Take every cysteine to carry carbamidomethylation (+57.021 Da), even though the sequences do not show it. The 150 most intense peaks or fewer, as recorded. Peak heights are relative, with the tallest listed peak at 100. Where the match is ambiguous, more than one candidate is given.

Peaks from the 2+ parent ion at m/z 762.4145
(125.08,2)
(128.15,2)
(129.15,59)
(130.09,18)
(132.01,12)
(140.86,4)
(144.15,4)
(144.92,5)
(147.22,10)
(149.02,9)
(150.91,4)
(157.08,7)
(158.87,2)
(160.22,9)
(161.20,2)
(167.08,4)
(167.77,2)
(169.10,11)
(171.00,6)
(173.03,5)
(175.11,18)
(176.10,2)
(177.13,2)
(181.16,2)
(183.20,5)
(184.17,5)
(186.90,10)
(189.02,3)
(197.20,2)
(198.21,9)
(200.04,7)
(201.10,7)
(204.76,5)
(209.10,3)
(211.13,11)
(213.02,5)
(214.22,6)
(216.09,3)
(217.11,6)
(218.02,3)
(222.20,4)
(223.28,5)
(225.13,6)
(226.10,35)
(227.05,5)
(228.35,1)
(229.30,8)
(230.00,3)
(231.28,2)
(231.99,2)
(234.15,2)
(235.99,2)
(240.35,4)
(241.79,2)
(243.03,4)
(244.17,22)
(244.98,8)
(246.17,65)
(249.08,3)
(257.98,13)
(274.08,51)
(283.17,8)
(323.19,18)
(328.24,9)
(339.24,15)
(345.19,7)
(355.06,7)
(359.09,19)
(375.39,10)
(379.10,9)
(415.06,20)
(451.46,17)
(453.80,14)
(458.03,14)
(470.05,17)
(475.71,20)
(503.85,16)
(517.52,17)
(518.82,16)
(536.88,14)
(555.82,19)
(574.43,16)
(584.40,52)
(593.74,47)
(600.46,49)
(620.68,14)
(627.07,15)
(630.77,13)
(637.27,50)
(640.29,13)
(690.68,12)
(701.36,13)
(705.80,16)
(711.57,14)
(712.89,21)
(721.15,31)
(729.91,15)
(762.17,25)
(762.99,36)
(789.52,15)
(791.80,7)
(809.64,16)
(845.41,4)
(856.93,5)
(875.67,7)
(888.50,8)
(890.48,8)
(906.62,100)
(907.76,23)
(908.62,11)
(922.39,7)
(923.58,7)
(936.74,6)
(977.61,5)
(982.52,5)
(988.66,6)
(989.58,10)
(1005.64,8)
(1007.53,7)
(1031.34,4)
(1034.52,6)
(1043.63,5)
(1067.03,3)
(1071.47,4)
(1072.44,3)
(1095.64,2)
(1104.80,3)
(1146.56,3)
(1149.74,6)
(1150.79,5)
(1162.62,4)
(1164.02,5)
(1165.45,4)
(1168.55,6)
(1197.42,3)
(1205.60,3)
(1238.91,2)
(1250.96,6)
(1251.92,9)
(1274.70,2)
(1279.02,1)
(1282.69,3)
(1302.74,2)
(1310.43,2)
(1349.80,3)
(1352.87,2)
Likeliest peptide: SWTDKPPQPQIVK
P(correct): 0.99
Modifications: none
Formula: C70H110N18O20
Mass error: +0.0 ppm
Intensity explained: 30%
Cleavages seen: 8 of 12
Protein match: Dipeptidyl-peptidase V (FOXG_00292, A0A0J9WFY3)
Residues: 250-262
Protein's organism: Fusarium oxysporum
Measured neutral mass: 1522.814 Da
Identified fragments:
- y1-H2O+, 129.15
- y1+, 147.22
- y2+ or a2+, 246.17
- b2+, 274.08
- y3+, 359.09
- b3+, 375.39
- y8++, 453.80
- y5+, 584.40
- b5-H2O+, 600.46
- y7+, 809.64
- y8+, 906.62
- y8+ isotope, 907.76
- b8-H2O+, 922.39
- y9+, 1034.52
- y10+, 1149.74
- y10+ isotope, 1150.79
- b10+, 1165.45

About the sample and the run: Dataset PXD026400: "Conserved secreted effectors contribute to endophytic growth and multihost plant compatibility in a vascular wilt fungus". Source species: Fusarium oxysporum f. sp. lycopersici 4287. Recorded for this sample: strain: 4287; extract: secreted proteins, 3 kDa cutoff concentrate, in-gel trypsin digest. The digest was prepared with trypsin. Measured on LTQ Orbitrap Elite. Fragments were measured at unit resolution, so match them within 0.5 m/z.